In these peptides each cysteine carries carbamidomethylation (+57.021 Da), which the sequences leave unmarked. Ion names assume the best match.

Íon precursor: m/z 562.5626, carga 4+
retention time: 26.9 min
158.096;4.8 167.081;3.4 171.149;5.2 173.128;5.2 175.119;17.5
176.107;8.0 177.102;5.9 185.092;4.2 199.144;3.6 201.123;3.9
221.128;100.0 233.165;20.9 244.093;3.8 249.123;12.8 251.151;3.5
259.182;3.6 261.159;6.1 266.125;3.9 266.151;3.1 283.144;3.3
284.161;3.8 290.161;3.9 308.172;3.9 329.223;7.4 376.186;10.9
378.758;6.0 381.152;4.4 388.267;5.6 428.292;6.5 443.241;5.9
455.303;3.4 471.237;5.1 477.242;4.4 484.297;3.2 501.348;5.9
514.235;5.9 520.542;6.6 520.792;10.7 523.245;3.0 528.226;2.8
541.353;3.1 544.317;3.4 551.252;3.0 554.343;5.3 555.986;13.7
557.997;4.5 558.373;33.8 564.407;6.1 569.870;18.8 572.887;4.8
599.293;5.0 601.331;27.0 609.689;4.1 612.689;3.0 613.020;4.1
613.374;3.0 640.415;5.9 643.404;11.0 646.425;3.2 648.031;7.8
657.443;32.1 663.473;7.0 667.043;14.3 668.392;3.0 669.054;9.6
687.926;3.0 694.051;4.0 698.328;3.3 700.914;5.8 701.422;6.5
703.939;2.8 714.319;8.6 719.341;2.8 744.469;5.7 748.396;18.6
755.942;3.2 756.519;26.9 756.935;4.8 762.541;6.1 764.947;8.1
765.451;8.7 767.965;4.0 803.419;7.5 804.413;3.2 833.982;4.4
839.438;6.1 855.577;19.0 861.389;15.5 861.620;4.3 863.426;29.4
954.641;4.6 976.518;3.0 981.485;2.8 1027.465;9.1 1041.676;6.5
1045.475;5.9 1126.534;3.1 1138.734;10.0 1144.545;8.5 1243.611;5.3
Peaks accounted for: y1 at 175.119, y3 at 388.267, y4 at 501.348, y5 at 558.373, y6 at 657.443, y6^2+ at 329.223, y7^2+ at 378.758, y8 at 855.577, y8^2+ at 428.292, y9 at 954.641, y10 at 1041.676, y11 at 1138.734, y11^2+ at 569.870, y12^2+ at 643.404, y13^2+ at 700.914, y14^2+ at 764.947, y15^3+ at 555.986, y17^3+ at 612.689, y18^3+ at 667.043, b2 at 249.123, y6-NH3 at 640.415, y14-H2O^2+ at 755.942, a2 at 221.128, internal PS-H2O at 167.081, internal VV-CO at 171.149, internal PS at 185.092, internal VV at 199.144, internal QD at 244.093, internal LH at 251.151, internal HQ at 266.125, internal PSV-H2O at 266.151, internal PSV at 284.161, internal GLH at 308.172, internal HQD at 381.152, internal YGLH at 471.237, y17^3+ isotope at 613.020, y13^2+ isotope at 701.422, y14^2+ isotope at 765.451
Leading candidate: TFYGLHQDFPSVVVVGLGK(me2)R
P(correct): 90%
Competing matches: none
Elemental formula: C106H163N27O27
Calculated mass: 2246.2212 Da
Precursor error: +0.1 ppm
Explained intensity: 50%
Bond coverage: 16 of 19
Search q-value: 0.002
From protein: Cytosol aminopeptidase (Lap3, Q9CPY7)
Protein positions: 85-104
Organism: Mus musculus
Precursor neutral mass: 2246.221 Da
Residues the ladder does not order: T1-F2, G4-L5, G18-K19

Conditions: The sample originates from Mus musculus. Method study using machine learning to classify true peptide chromatographic peaks versus noise in LC-MS/MS data. Tryptic digests of a single mouse liver were analysed unlabelled for algorithm training and evaluation, and as a 1:1 mixture of light and heavy dimethyl-labelled peptides for a quantitative test. Liver homogenized in phase-transfer surfactant, reduced (TCEP), alkylated (iodoacetamide), digested with trypsin and Lys-C, StageTip C18 desalted; optional light/heavy dimethyl labelling; nanoLC (EASY-nLC 1000, C18) with Q Exactive MS/MS. Enzymatic digestion was performed using trypsin. MS used: Q Exactive.